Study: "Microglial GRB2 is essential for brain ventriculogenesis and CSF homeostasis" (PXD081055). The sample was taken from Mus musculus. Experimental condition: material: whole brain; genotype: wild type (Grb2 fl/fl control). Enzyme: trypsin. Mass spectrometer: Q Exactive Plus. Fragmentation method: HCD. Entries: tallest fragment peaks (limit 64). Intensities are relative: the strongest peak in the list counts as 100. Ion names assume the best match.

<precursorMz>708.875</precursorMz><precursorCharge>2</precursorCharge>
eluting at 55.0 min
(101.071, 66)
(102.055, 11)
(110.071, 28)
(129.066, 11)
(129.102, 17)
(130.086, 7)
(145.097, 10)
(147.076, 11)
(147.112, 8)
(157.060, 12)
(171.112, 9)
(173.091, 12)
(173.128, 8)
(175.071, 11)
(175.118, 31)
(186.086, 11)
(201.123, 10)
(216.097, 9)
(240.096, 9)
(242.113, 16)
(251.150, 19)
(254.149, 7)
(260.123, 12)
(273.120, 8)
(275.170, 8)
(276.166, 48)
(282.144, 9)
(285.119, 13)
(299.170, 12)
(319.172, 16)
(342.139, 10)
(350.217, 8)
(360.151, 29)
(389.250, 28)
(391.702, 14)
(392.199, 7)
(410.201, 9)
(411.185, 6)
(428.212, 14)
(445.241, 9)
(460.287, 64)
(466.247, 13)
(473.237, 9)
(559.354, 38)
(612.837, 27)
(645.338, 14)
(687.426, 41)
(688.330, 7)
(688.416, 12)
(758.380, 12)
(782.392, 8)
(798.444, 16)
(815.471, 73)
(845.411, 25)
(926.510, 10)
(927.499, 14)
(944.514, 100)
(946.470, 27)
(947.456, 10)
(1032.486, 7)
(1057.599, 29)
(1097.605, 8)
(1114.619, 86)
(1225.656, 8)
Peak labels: 175.118 -> y1 +R, 276.166 -> y2 +T, 389.250 -> y3 +I, 460.287 -> y4 +A, 559.354 -> y5 +V, 815.471 -> y7 +QQ, 944.514 -> y8 +E, 1057.599 -> y9 +L, 1114.619 -> y10 +G, 175.071 -> b2 +SS, 360.151 -> b4 +QG, 473.237 -> b5 +L, 798.444 -> y7-NH3, 926.510 -> y8-H2O, 1225.656 -> y11-NH3, 612.837 -> y11-H2O++, 157.060 -> b2-H2O, 285.119 -> b3-H2O, 342.139 -> b4-H2O, 147.076 -> a2, 445.241 -> a5, 171.112 -> int GL, 186.086 -> int QG, 216.097 -> int SQ, 273.120 -> int SQG, 299.170 -> int QGL, 428.212 -> int QGLE, 101.071 -> immonium Q, 102.055 -> immonium E
Proposed sequence: SSQGLEQQVAITR
Conf.: 99%
Mods: none
Calculated mass: 1415.7369 Da
Bond coverage: 10 of 12
Protein: 2-oxoglutarate dehydrogenase-like, mitochondrial (Ogdhl, E9Q7L0)
Observed mass: 1415.735 Da
Stretches of unproven order: none